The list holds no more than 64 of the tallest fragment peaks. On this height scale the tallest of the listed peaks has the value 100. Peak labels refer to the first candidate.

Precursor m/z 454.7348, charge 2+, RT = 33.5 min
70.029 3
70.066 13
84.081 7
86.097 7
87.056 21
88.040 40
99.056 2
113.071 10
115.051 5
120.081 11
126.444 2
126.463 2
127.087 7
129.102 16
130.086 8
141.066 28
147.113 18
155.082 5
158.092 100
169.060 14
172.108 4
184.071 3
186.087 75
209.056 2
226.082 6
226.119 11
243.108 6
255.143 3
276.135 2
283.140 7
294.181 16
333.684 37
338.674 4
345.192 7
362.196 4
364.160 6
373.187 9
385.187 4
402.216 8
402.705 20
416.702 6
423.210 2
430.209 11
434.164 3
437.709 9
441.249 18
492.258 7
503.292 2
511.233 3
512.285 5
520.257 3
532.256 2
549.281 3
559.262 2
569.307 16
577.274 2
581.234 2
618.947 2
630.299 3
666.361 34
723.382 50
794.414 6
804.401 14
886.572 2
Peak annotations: 147.113 = y1 +K, 294.181 = y2 +F, 441.249 = y3 +F, 512.285 = y4 +A, 569.307 = y5 +G, 666.361 = y6 +P, 333.684 = y6^2+, 723.382 = y7 +G, 362.196 = y7^2+, 794.414 = y8 +A, 186.087 = b2 +NA, 243.108 = b3 +G, 129.102 = y1-H2O, 130.086 = y1-NH3, 169.060 = b2-NH3, 226.082 = b3-NH3, 87.056 = a1, 158.092 = a2, 127.087 = int(GP-CO), 155.082 = int(GP), 226.119 = int(AGP), 276.135 = int(GAF), 283.140 = int(AGPG), 373.187 = int(PGAF), 520.257 = int(PGAFF), 70.066 = P immonium, 84.081 = K-NH3 immonium, 120.081 = F immonium
Putative IDs:
* NAGPGAFFK, high, 99%
Modified residues: none
Molecular formula: C43H61N11O11
Calculated monoisotopic mass: 907.4552 Da
Mass error: -0.2 ppm
Matched intensity: 69%
Protein match: CDC48 protein (SMACR_00109, A0A8S8ZNS3)
Protein positions: 787-795
Precursor neutral mass: 907.455 Da
Stretches of unproven order: none

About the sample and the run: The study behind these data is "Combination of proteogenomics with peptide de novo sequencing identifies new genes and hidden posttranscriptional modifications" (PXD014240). The material is from Sordaria macrospora. Recorded for this sample: strain: R19027 (wild type); genotype: wild type; genome: PRJNA391581; material: mycelium; time: 7 days; medium: BMM liquid medium; method: trypsin digestion, pH 8. Proteins were cut into peptides with trypsin.